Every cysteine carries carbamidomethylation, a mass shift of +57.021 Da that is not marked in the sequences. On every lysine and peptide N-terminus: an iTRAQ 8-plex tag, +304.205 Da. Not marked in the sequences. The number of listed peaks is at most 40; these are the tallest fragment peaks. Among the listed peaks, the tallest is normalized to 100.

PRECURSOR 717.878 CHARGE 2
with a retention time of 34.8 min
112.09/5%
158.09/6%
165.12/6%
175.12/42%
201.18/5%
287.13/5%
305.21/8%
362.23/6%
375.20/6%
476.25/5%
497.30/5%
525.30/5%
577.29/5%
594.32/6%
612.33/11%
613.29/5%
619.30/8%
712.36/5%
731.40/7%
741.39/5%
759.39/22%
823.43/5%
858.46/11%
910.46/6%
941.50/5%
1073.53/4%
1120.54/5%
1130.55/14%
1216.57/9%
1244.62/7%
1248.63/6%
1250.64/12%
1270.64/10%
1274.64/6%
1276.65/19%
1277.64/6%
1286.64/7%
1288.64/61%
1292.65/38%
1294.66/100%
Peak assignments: y_1 at 175.12, y_3 at 375.20, y_4 at 476.25, y_5 at 577.29, y_7 at 823.43, y_8 at 910.46, y_9 at 1073.53, b_1 at 362.23, b_2 at 525.30, b_3 at 612.33, b_4 at 759.39, b_5 at 858.46, y_1-NH3 at 158.09, y_2-NH3 at 287.13, b_3-H2O at 594.32, b_4-H2O at 741.39, b_6-H2O at 941.50, a_2 at 497.30, a_4 at 731.40, immonium R-NH3 at 112.09, intact tag at 305.21
Possible identities: {"GYSFVTTAER": 0.99}
Modified residues: only the fixed ones
Elemental formula: C57[13C]7H99N16[15N]O20
Calculated mass: 1433.7457 Da
Backbone bonds with an ion: 8 of 9
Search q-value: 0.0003
Measured neutral mass: 1433.741 Da

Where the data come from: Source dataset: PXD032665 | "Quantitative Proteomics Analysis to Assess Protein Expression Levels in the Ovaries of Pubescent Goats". Sample from Capra hircus. The study compares ovarian protein abundance between prepubertal and pubertal goats of an indigenous breed to find proteins linked to puberty onset. Left ovaries from three prepubertal and three pubertal goats were labelled with iTRAQ, pooled and analysed together by LC-MS/MS. Sample details: strain: Anhui white goat; material: ovary; itraq mix: prepubertal and pubertal ovaries. Digestion was done with trypsin. Spectra from Q Exactive HF.